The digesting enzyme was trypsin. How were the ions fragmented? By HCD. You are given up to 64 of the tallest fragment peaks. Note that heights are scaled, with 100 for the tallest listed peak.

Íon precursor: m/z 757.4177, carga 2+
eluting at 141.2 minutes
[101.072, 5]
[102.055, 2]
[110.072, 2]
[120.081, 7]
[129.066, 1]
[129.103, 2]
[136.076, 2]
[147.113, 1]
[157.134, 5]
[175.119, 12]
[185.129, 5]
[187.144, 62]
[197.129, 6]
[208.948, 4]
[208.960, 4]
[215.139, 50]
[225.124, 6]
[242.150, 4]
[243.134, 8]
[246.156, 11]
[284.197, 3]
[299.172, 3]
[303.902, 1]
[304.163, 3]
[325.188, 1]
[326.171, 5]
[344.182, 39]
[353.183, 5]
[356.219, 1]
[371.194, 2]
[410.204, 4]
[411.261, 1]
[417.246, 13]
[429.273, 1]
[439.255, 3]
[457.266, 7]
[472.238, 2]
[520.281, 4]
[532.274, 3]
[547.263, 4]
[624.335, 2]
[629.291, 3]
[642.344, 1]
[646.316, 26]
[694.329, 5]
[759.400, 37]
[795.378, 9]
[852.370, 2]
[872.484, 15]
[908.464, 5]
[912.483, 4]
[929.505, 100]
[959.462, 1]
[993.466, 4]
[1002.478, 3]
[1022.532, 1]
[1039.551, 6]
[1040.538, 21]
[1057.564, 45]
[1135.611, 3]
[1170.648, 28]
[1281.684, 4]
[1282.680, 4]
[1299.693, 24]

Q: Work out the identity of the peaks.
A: 175.12 is y1 +R; 304.16 is y2 +Q[Deamidated]; 417.25 is y3 +L; 532.27 is y4 +D; 646.32 is y5 +N; 759.40 is y6 +I; 872.48 is y7 +L; 929.51 is y8 +G; 1057.56 is y9 +Q; 1170.65 is y10 +L; 1299.69 is y11 +E; 215.14 is b2 +TL; 344.18 is b3 +E; 457.27 is b4 +L; 642.34 is b6 +QG; 629.29 is y5-NH3; 912.48 is y8-NH3; 1039.55 is y9-H2O; 1040.54 is y9-NH3; 520.28 is y9-H2O^2; 1281.68 is y11-H2O; 197.13 is b2-H2O; 326.17 is b3-H2O; 439.26 is b4-H2O; 624.34 is b6-H2O; 187.14 is a2; 429.27 is a4; 225.12 is internal LE-H2O; 242.15 is internal LQ; 243.13 is internal LE; 284.20 is internal GLI; 299.17 is internal LQG; 353.18 is internal ELQ-H2O; 356.22 is internal LEL; 371.19 is internal ELQ; 101.07 is Q immonium; 102.06 is E immonium; 1282.68 is y11-H2O iso1

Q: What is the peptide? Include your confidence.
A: TLELQGLINDLQ[Deamidated]R [very strong]